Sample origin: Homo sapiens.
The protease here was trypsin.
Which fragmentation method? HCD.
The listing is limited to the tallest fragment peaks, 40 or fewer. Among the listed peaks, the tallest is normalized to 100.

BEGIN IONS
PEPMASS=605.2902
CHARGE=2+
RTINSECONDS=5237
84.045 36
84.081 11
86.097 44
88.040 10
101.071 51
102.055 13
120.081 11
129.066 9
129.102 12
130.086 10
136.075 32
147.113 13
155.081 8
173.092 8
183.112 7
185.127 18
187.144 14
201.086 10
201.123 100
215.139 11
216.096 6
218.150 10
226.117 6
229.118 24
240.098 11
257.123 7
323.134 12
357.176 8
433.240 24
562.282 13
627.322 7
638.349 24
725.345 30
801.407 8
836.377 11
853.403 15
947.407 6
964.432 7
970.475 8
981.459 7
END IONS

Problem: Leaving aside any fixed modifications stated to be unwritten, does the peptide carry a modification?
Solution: Yes. What should be reported: deamidation on Q6.

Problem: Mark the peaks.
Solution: [(84.045, "immonium Q-NH3"), (84.081, "immonium K-NH3"), (86.097, "immonium L/I"), (88.040, "a1"), (101.071, "immonium Q"), (129.102, "y1-H2O"), (130.086, "y1-NH3"), (136.075, "immonium Y"), (147.113, "y1"), (201.123, "a2"), (216.096, "internal SQ"), (218.150, "y2"), (229.118, "b2"), (257.123, "internal QQ"), (357.176, "b3"), (433.240, "y4"), (562.282, "y5"), (725.345, "y6"), (836.377, "y7-NH3"), (853.403, "y7"), (964.432, "y8-NH3"), (981.459, "y8")]

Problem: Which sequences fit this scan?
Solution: DLQQYQ[Deamidated]SQAK
Probability: 0.98
Other possibilities: nothing close